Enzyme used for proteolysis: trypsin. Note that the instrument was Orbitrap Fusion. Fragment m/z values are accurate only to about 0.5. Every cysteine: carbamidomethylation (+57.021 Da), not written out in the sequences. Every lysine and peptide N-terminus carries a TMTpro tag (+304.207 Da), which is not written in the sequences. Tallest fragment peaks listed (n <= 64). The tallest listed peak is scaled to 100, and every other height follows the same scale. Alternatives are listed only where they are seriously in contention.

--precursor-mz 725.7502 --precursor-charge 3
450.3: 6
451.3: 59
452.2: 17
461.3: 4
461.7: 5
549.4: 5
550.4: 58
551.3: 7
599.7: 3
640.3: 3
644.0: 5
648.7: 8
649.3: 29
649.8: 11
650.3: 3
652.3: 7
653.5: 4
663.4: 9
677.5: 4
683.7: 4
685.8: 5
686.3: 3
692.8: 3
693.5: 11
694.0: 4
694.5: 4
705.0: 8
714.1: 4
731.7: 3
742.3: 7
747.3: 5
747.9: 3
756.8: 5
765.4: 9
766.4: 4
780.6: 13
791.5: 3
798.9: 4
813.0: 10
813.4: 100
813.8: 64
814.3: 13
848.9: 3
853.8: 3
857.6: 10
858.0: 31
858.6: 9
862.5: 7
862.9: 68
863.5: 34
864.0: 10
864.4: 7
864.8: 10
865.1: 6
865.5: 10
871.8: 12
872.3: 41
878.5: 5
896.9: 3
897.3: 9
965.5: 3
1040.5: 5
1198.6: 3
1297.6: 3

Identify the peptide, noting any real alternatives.
#1 FPSGTFEQVSQLVK	secure, 99%

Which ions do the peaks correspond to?
y1+ = 451.3 | y2+ = 550.4 | y3+ = 663.4 | y4+ = 791.5 | y5+ = 878.5 | y13++ = 862.5 | b2+ = 549.4 | b8+ = 1198.6 | b9+ = 1297.6 | b9++ = 649.3 | b10++ = 692.8 | b12++ = 813.4 | b13++ = 863.5 | b9-H2O++ = 640.3 | b11-H2O++ = 747.9 | y2+ M+1 = 551.3

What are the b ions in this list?
b2, b8, b9, b10, b12 and b13.